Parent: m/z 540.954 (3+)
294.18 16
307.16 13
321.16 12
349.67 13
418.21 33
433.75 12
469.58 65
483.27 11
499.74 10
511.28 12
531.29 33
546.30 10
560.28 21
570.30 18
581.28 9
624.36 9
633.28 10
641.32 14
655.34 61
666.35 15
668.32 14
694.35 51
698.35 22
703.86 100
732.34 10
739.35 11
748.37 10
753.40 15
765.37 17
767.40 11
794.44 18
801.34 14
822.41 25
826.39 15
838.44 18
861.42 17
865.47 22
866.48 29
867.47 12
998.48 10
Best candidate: TLPPTLHYQSPNPR
Match confidence: secure
Other candidates: none
PTMs: none | Elemental formula: C73H113N21O21 | Calculated mass: 1619.8420 Da | Intensity explained: 41% | Cleavages seen: 7 of 13 | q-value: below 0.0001 | Measured neutral mass: 1619.840 Da
Labelled peaks: {"294.18": "b_3-H2O+", "469.58": "y_12+++", "483.27": "y_4+", "499.74": "y_8++", "546.30": "PPTLH internal", "570.30": "y_5+", "655.34": "y_11++", "698.35": "y_6+", "703.86": "y_12++", "861.42": "y_7+", "998.48": "y_8+"}
Likely co-fragmented peptide: GSLQYLGEGR (2+), giving y_4+ 418.21, y_5+ 531.29, y_6+ 694.35, y_7+ 822.41

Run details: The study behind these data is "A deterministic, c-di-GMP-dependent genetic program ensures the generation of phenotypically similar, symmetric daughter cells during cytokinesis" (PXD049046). The sample is from Myxococcus xanthus. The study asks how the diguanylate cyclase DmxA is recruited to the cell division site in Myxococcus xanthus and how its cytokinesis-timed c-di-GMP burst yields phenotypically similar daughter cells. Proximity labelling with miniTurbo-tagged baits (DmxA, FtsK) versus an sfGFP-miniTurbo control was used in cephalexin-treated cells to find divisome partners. The sample: material: cells; treatment: biotin 100 µM and cephalexin 35 µg/ml; time: 4 h; medium: 1% CTT liquid medium; extract: streptavidin enrichment of biotinylated proteins, on-bead tryptic digest. Proteins were proteolysed with trypsin. Spectra from Orbitrap Exploris 480, fragmentation method HCD.